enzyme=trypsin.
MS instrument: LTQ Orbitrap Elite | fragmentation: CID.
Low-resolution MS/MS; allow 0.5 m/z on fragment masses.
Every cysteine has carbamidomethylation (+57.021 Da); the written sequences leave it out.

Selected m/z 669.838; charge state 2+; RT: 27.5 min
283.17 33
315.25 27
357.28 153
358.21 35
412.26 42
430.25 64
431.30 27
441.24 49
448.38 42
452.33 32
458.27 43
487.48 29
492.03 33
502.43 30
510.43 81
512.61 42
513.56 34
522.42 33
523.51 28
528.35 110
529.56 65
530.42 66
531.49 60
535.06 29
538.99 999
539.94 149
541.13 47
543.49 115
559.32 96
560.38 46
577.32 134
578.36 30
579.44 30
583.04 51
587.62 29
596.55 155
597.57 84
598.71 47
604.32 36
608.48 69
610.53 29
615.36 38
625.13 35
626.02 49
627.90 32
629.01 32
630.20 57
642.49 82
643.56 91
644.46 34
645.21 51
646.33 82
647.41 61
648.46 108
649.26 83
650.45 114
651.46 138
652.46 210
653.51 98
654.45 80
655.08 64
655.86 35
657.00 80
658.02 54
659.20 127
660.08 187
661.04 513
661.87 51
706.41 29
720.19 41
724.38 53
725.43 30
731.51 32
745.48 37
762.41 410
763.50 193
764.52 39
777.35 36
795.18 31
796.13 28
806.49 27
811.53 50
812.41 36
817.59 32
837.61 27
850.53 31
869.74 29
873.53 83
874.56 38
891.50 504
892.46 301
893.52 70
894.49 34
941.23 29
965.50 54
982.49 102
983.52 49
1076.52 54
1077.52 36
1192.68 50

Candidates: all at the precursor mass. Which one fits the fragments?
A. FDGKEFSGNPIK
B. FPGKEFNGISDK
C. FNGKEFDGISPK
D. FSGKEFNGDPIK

Selected: A, FDGKEFSGNPIK. Count of matched b and y ions: 17 for A, 7 for B, 8 for C and 8 for D.

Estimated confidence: 99%
Annotated peaks: 357.28: y3; 528.35: y5; 615.36: y6; 762.41: y7; 891.50: y8; 1076.52: y10; 538.99: y10^2+; 596.55: y11^2+; 448.38: b4; 577.32: b5; 724.38: b6; 811.53: b7; 982.49: b9; 1192.68: b11; 873.53: y8-18; 430.25: b4-18; 559.32: b5-18; 706.41: b6-18; 965.50: b9-17; 510.43: y9^2+ or y5-18; 661.04: precursor-18^2+; 358.21: y3 isotope; 578.36: b5 isotope; 725.43: b6 isotope; 763.50: y7 isotope; 892.46: y8 isotope; 983.52: b9 isotope; 1077.52: y10 isotope